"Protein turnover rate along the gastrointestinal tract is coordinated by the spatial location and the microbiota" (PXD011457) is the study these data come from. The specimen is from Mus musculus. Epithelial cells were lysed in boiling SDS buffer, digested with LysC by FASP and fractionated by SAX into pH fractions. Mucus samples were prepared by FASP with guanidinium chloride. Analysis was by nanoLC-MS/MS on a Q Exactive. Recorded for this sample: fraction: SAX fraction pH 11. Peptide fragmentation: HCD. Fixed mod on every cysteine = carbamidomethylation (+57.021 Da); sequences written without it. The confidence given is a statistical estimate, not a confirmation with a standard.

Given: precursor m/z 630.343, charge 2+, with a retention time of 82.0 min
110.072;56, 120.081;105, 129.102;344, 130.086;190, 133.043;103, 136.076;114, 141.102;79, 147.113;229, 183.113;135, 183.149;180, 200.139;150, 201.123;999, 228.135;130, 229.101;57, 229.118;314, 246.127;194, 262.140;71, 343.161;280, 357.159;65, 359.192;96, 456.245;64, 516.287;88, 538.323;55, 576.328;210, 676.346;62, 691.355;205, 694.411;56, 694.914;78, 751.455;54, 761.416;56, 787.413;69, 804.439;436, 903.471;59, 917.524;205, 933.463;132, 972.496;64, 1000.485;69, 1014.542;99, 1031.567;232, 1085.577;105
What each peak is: 129.102 [y1-H2O], 130.086 [y1-NH3], 133.043 [imm(C(cam))], 147.113 [y1], 200.139 [int LN-CO], 201.123 [a2], 228.135 [int LN], 229.118 [b2], 343.161 [b3], 456.245 [b4], 516.287 [y8²⁺], 576.328 [y4], 691.355 [y5], 787.413 [y6-NH3], 804.439 [y6], 917.524 [y7], 972.496 [a8], 1000.485 [b8], 1014.542 [y8-NH3], 1031.567 [y8]
Best hit: DLNLLDRCIK, 99%
Modified residues: only the fixed ones
Chemical formula: C53H94N16O17S
Matched intensity: 71%
Bonds covered: 7 of 9
Residues whose order the peaks leave open: D1-L2, R7-C8